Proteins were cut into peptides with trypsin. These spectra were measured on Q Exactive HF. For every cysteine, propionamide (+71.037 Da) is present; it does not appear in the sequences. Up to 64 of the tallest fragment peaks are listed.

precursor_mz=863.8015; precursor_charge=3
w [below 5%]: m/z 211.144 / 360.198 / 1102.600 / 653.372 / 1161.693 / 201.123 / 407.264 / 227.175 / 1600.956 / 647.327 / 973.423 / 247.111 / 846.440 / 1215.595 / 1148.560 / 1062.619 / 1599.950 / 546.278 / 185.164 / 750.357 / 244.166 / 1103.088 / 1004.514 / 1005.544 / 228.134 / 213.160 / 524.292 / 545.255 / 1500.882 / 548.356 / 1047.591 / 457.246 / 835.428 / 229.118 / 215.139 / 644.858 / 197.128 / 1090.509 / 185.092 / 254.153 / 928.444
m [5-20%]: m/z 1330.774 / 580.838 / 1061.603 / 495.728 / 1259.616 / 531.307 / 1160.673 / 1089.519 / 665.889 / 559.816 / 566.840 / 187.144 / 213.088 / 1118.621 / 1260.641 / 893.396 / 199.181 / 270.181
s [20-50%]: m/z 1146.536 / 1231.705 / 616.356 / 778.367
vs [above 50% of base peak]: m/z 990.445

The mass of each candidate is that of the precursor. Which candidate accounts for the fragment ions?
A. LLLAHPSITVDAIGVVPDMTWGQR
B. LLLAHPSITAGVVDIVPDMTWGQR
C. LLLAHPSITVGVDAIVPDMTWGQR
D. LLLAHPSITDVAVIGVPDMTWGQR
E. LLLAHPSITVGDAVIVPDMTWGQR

Choice D (LLLAHPSITDVAVIGVPDMTWGQR). Matching b and y ions: 17 for A, 13 for B, 13 for C, 23 for D and 14 for E.

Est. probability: 0.99
Fragment annotation: y3 at 360.198, y4 at 546.278, y5 at 647.327, y6 at 778.367, y7 at 893.396, y8 at 990.445, y8++ at 495.728, y9 at 1089.519, y9++ at 545.255, y10 at 1146.536, y11 at 1259.616, b2 at 227.175, b5 at 548.356, b10 at 1061.603, b10++ at 531.307, b11 at 1160.673, b11++ at 580.838, b12 at 1231.705, b12++ at 616.356, b13 at 1330.774, b13++ at 665.889, b15 at 1500.882, b16 at 1599.950, y8-NH3 at 973.423, a2 at 199.181, internal PS at 185.092, internal VI-CO at 185.164, internal IT-CO at 187.144, internal VP at 197.128, internal SI at 201.123, internal PD at 213.088, internal VI at 213.160, internal IT at 215.139, internal VAV at 270.181, b16 isotope at 1600.956